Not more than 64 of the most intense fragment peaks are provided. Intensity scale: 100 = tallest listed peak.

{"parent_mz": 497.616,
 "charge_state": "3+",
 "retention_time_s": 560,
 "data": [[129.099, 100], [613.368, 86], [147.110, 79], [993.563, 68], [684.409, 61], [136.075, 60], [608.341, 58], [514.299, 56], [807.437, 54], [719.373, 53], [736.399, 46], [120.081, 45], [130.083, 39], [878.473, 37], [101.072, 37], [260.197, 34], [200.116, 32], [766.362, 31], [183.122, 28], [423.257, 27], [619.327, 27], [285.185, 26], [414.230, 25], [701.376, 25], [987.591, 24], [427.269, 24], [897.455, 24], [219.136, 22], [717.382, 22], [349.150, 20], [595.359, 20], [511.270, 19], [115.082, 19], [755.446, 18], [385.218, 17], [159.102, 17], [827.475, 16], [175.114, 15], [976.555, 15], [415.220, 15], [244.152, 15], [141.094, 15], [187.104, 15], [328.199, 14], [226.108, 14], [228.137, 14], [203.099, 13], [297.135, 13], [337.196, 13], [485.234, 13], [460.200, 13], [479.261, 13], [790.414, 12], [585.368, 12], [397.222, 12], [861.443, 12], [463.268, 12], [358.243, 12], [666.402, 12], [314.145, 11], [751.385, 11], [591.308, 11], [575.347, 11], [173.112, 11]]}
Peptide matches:
1. KAQVSVAAQNAYLK (99%)
Mods: none
Elemental formula: C66H111N19O20
Calculated mass: 1489.8253 Da
Share of listed intensity explained: 44%
Peak assignments: 101.072: imm(Q); 136.075: imm(Y); 228.137: int(QV); 260.197: y2; 314.145: int(AQN); 328.199: b3; 349.150: int(NAY); 423.257: y3; 427.269: b4; 514.299: b5; 585.368: a6; 591.308: y5-NH3; 595.359: b6-H2O; 608.341: y5; 613.368: b6; 684.409: b7; 719.373: y6-NH3; 736.399: y6; 755.446: b8; 790.414: y7-NH3; 807.437: y7; 861.443: y8-NH3; 878.473: y8

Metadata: Digestion of the proteins employed trypsin.